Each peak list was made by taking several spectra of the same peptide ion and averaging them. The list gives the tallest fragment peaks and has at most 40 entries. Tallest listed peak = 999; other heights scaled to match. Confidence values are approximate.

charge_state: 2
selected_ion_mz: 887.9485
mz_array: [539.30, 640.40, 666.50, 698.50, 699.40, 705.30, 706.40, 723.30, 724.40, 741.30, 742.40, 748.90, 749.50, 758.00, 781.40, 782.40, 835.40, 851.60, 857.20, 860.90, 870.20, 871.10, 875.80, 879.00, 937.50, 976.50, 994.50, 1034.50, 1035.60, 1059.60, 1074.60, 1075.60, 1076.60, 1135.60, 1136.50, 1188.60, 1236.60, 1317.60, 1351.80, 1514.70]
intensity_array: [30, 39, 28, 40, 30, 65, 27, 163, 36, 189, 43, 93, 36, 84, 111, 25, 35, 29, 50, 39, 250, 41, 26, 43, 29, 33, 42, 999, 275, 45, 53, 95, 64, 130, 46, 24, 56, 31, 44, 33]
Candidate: FIYDTTPGVDFTSLAK [confident, 99%]
Modifications: none; Molecular formula: C83H123N17O26; Monoisotopic mass: 1773.8825 Da; From protein: Probable glutamine--fructose-6-phosphate aminotransferase [isomerizing] (SPBC12C2.11, Q09740); Protein's organism: Schizosaccharomyces pombe; Order not fixed by the main ion series: F1-I2, G8-V9, F11-K16
Annotated peaks: 539.30 b4, 640.40 b5, 666.50 y6, 723.30 b6-H2O, 724.40 b6-H2O+i, 741.30 b6, 742.40 b6+i, 748.90 y14-H2O(2+), 758.00 y14(2+), 781.40 y7, 782.40 y7+i, 879.00 precursor-H2O(2+), 937.50 y9, 976.50 b9-H2O, 994.50 b9, 1034.50 y10, 1035.60 y10+i, 1135.60 y11, 1136.50 y11+i, 1236.60 y12, 1351.80 y13, 1514.70 y14

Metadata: The sample material stems from Schizosaccharomyces pombe. The data were collected using CID fragmentation. Fragments were measured at unit resolution, so match them within 0.5 m/z.